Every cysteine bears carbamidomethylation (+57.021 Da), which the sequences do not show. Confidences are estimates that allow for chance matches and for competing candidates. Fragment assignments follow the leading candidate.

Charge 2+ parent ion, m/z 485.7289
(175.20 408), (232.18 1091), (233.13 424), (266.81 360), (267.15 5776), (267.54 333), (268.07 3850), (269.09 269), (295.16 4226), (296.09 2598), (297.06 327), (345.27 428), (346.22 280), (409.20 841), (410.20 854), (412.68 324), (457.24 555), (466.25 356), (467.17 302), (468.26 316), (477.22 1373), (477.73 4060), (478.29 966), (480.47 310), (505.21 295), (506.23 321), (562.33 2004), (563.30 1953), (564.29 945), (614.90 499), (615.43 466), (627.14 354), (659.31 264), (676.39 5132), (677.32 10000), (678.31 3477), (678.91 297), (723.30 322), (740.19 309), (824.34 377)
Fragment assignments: 175.20 [y1 +R]; 232.18 [y2 +G]; 345.27 [y3 +I]; 505.21 [y4 +C]; 562.33 [y5 +G]; 676.39 [y6 +N]; 295.16 [b2 +FF]; 409.20 [b3 +N]; 466.25 [b4 +G]; 659.31 [y6-NH3]; 267.15 [a2]
Match: FFNGCIGR [0.99]
Modifications: only the fixed ones
Matched intensity: 36%
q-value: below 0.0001
Protein match: 60S ribosomal protein L17 (AB1Y20_017522, A0AB34JNP1)
Organism: Prymnesium parvum
Neutral mass: 969.443 Da
Order not shown by the fragments: none

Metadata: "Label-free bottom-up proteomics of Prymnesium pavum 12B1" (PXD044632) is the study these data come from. Sample source (organism): Prymnesium parvum. The sample: strain: 12B1; material: lyophilized cell pellet; extract: tryptic peptides (urea/SDS lysate). Digest: trypsin. The mass spectrometer used was Orbitrap Fusion, with CID as the fragmentation method. The fragment scans are low resolution (about ±0.5 m/z).